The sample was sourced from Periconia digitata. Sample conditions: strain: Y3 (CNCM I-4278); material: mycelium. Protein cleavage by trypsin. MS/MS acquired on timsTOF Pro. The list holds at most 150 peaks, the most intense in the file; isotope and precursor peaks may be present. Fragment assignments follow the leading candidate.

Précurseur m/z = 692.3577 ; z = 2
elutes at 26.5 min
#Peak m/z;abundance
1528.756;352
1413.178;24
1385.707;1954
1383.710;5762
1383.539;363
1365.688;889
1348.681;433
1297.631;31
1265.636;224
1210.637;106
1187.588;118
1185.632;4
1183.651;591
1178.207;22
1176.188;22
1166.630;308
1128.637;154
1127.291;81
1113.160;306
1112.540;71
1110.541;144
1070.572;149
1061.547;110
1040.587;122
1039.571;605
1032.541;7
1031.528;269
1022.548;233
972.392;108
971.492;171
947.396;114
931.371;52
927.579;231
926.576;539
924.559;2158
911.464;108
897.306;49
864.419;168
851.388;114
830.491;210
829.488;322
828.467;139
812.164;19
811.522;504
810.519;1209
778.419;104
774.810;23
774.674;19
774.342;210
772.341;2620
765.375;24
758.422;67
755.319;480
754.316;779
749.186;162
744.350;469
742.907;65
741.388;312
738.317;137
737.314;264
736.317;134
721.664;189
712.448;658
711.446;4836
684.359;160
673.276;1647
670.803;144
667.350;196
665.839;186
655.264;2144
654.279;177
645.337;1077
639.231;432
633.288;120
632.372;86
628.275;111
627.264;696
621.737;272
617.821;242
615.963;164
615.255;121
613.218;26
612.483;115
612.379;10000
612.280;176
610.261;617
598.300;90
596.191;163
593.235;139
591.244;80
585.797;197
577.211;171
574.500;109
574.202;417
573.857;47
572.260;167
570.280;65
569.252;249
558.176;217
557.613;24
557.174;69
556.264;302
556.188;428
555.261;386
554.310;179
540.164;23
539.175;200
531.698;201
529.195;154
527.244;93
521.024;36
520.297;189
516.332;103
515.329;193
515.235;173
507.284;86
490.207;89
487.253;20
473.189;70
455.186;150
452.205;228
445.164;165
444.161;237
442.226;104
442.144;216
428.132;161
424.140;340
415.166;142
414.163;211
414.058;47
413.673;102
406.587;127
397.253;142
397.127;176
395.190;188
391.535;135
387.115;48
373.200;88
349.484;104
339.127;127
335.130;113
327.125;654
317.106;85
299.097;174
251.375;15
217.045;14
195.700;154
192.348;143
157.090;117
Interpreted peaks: y(5) at 612.379, parent at 1383.710, y(6) at 711.446, b(8) at 772.341, y(8) at 924.559, b(7)-18 at 655.264, b(7) at 673.276, y(7) at 810.519, y(6) M+1 at 712.448, b(4)-18 at 327.125, y(9) at 1039.571, y(11) at 1183.651, y(7) M+1 at 811.522, a(8) at 744.350, b(6)-18 at 556.188, b(6) at 574.202, y(11)-17 at 1166.630, y(9)-17 at 1022.548, y(4) at 515.329, y(9)^2 at 520.297, int(SDN-18) at 299.097, b(11) at 1110.541, y(7)-17^2 at 397.253, b(9)-18 at 851.388, y(4) M+1 at 516.332, int(SDN) at 317.106, b(6)-17 at 557.174
Best candidate: EAGSDNVVPQLVR (confidence 99%)
Modified residues: none
Formula: C58H98N18O21
Intensity explained: 61%
Bond coverage: 8 of 12
Measured neutral mass: 1382.701 Da